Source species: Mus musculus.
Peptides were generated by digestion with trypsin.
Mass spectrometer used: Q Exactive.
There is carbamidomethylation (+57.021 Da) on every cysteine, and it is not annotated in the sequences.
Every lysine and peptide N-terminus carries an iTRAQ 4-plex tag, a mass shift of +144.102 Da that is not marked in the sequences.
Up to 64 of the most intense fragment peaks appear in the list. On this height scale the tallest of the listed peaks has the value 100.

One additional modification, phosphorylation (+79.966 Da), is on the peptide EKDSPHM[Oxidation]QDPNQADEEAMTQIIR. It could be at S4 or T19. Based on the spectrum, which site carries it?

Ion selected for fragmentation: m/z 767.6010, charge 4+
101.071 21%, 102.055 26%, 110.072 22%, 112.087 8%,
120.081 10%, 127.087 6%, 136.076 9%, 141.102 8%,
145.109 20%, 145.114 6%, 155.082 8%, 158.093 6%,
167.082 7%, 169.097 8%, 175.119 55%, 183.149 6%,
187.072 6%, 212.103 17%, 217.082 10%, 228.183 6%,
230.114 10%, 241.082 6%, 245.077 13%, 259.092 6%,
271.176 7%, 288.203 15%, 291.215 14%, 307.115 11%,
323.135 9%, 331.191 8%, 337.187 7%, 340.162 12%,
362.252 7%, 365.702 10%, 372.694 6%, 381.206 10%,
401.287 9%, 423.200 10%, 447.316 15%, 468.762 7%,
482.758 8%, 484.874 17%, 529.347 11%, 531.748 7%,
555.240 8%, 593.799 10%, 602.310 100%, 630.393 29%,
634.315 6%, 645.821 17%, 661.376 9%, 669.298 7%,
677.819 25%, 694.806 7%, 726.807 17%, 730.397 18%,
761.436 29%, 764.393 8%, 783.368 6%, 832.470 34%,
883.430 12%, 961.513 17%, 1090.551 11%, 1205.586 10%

S4 is the site: EKDS[Phospho]PHM[Oxidation]QDPNQADEEAMTQIIR. Placement on S4 fits y5 at 630.393, y6 at 761.436 and y7 at 832.470; placement on T19 does not.

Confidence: almost certain
Ion assignments:
m/z 175.12: y1
m/z 288.20: y2
m/z 401.29: y3
m/z 529.35: y4
m/z 630.39: y5
m/z 761.44: y6
m/z 832.47: y7
m/z 961.51: y8
m/z 1090.55: y9
m/z 1205.59: y10
m/z 661.38: b3
m/z 331.19: b3++
m/z 531.75: b6++
m/z 669.30: b8++
m/z 726.81: b9++
m/z 484.87: b9+++
m/z 555.24: b11+++
m/z 158.09: y1-NH3
m/z 271.18: y2-NH3
m/z 730.40: b4-H3PO4
m/z 365.70: b4-H3PO4++
m/z 482.76: b6-H3PO4++
m/z 677.82: b9-H3PO4++
m/z 783.37: b11-H3PO4++
m/z 187.07: AD internal
m/z 212.10: PN internal
m/z 217.08: DE-CO internal
m/z 230.11: TQ internal
m/z 241.08: EE-H2O internal
m/z 245.08: DE internal
m/z 259.09: EE internal
m/z 340.16: PNQ internal
m/z 101.07: imm Q
m/z 102.06: imm E
m/z 110.07: imm H
m/z 112.09: imm R-NH3
m/z 145.11: whole tag